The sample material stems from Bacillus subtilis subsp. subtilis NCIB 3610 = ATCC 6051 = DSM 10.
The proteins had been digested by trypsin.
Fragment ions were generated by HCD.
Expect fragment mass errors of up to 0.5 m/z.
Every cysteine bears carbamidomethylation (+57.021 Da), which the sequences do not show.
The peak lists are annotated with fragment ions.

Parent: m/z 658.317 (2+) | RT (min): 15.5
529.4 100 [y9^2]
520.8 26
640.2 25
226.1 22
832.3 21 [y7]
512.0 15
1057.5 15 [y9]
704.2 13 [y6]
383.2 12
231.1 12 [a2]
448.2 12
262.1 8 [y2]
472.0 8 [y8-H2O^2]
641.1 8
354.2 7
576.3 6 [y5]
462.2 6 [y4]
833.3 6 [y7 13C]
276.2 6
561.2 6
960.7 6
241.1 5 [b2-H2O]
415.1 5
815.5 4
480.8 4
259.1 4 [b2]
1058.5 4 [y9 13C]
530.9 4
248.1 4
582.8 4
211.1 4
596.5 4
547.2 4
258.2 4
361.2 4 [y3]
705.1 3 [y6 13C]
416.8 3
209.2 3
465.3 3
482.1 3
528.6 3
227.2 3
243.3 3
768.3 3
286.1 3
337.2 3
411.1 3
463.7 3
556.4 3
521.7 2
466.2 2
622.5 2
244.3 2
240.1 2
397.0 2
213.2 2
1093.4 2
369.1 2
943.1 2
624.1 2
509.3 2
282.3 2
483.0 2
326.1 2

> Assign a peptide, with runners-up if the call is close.
EEPQQQNTVSR
Confidence: 0.99
Could also be: none found

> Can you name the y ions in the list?
y2, y3, y4, y5, y6, y7 and y9.

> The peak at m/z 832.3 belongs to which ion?
At m/z 832.3 the ion is y7, which denotes the last 7 residues (QQNTVSR), charge 1+.

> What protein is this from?
Cell division protein FtsZ (ftsZ, P17865), residues 349 to 359.

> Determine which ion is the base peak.
Identity of m/z 529.4: y9^2 - the last 9 residues (PQQQNTVSR), charge 2+.